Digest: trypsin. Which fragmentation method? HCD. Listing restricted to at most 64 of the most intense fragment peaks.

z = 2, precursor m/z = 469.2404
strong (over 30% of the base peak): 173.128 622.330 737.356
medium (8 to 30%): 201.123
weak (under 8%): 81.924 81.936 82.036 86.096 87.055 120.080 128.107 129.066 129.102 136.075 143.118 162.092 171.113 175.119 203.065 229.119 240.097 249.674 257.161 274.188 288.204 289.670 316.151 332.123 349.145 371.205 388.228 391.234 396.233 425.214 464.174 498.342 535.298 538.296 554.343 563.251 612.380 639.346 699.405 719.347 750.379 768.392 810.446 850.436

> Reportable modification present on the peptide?
No.

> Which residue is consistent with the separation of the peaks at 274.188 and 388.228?
The spacing of 114.040 matches asparagine (N), whose residue mass is 114.043.

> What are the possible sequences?
SLDSFNVR
Confidence in the match: high

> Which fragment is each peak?
  173.128 a2
  737.356 y6
  622.330 y5
  201.123 b2
  535.298 y4
  86.096 immonium L/I
  175.119 y1
  719.347 y6-18
  388.228 y3
  316.151 b3
  120.080 immonium F
  274.188 y2
  229.119 int. LD
  371.205 y3-17
  464.174 int. DSFN
  87.055 immonium N
  850.436 y7
  257.161 y2-17
  203.065 int. DS